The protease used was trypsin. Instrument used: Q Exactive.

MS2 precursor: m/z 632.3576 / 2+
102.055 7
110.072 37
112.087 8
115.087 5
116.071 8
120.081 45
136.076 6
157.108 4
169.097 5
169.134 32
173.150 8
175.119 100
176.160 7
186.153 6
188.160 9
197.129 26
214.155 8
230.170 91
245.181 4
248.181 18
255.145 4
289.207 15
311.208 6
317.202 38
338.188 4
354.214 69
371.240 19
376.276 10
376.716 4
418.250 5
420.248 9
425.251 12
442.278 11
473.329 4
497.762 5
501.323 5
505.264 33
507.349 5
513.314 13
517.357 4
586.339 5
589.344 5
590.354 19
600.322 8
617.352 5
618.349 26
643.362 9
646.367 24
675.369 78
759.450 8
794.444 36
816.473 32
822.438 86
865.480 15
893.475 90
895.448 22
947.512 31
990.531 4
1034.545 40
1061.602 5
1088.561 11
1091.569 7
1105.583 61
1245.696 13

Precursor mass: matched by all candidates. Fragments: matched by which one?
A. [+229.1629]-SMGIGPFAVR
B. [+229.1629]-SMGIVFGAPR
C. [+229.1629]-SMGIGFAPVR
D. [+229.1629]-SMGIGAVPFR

C; [+229.1629]-SMGIGFAPVR. Count the b and y ions that match: 11 for A, 8 for B, 15 for C and 10 for D.

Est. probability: 99%
Peak labels:
- imm. R-17, 112.087
- imm. F, 120.081
- y1-18, 157.108
- AP internal, 169.097
- PV-28 internal, 169.134
- y1, 175.119
- PV internal, 197.129
- cleaved tag, 230.170
- a1, 289.207
- b1, 317.202
- y3-17, 354.214
- y3, 371.240
- a2, 420.248
- y4-17, 425.251
- y4, 442.278
- b3, 505.264
- y5, 589.344
- a4, 590.354
- b4, 618.349
- y6, 646.367
- b5, 675.369
- y7, 759.450
- a6, 794.444
- y8, 816.473
- b6, 822.438
- a7, 865.480
- b7, 893.475
- y9, 947.512
- b8, 990.531